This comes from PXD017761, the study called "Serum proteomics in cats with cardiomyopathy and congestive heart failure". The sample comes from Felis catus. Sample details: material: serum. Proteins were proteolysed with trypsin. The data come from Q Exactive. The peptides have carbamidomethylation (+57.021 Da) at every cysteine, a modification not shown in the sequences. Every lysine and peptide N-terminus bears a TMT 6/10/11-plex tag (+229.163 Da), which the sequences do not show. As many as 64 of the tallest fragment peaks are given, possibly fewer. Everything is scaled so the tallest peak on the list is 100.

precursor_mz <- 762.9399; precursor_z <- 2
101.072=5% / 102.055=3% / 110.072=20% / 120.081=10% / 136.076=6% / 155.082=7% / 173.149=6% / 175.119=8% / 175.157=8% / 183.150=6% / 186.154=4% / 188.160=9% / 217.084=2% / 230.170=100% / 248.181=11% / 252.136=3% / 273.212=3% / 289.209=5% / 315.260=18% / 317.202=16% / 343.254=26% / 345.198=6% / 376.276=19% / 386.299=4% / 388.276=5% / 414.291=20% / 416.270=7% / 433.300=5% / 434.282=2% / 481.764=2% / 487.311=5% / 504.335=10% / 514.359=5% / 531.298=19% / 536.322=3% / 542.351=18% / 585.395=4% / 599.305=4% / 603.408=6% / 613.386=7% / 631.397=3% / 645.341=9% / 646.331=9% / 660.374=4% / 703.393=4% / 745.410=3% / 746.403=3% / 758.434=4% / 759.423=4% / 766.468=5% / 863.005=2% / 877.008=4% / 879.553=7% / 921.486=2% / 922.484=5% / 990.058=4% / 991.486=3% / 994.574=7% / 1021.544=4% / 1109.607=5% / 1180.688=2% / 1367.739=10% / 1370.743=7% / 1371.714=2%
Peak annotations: [(101.07, "imm. Q"), (136.08, "imm. Y"), (230.17, "tag ion"), (289.21, "a1"), (317.20, "b1"), (376.28, "y1"), (388.28, "a2"), (416.27, "b2"), (487.31, "y2-NH3"), (504.34, "y2"), (531.30, "b3"), (585.40, "y3-H2O"), (603.41, "y3"), (646.33, "b4"), (759.42, "b5"), (766.47, "y4"), (879.55, "y5"), (922.48, "b6"), (994.57, "y6"), (1021.54, "b7"), (1109.61, "y7")]
Possible peptides:
  SVN(+0.98)DLYVQK - 0.99
Modified residues: deamidation on N3
Chemical formula: C63[13C]8H115N13[15N]2O21
Theoretical neutral mass: 1523.8601 Da
Mass error: +3.4 ppm
Bond coverage: 8 of 8
Taxon: Felis catus
Order not shown by the fragments: none